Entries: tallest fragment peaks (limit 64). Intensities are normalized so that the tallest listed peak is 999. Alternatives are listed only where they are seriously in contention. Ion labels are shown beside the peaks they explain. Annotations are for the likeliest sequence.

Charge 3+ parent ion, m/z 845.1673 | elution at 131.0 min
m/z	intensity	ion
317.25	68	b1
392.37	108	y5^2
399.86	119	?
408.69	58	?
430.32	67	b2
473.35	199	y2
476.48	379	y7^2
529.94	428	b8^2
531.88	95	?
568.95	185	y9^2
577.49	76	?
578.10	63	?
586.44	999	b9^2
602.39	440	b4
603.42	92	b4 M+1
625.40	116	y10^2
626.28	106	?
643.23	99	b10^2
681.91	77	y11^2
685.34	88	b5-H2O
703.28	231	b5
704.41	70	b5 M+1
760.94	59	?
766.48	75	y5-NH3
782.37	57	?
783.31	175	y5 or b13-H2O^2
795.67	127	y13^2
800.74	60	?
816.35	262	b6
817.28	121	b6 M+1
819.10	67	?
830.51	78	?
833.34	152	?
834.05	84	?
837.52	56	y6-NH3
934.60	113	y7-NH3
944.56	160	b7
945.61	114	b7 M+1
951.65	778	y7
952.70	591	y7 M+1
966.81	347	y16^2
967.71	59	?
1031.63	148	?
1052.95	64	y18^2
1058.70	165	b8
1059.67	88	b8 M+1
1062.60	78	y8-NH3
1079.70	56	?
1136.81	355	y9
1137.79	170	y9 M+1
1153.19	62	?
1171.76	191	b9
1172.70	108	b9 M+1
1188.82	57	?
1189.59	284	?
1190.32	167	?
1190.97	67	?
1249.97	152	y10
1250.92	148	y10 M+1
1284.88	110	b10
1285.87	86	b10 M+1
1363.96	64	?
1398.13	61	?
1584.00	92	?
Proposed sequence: [+229.1629]-SLGDTLQNLLLGQPAPGRPK[+229.1629] (prob. 99%)
Modifications: a TMT 6/10/11-plex tag on the N-terminus and a TMT 6/10/11-plex tag on K20
Chemical formula: C107[13C]8H195N29[15N]2O32
Calculated mass: 2532.4794 Da
Backbone bonds with an ion: 13 of 19
Protein: Phosphatidylinositol glycan anchor biosynthesis class U protein (PAPYR_446, A0ABQ8UVR3)
Species: Paratrimastix pyriformis
Measured neutral mass: 2532.480 Da
Order not fixed by the main ion series: G3-D4, G12-Q13, P14-A15, P16-R18, P19-K20

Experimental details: The specimen is from Paratrimastix pyriformis. The sample: material: cells; tmt channels: differential centrifugation subcellular fractions (LOPIT). Protein digestion was performed with trypsin. Acquisition details: instrument Orbitrap Fusion, fragmentation CID. MS2 resolution: low (0.5 m/z tolerance).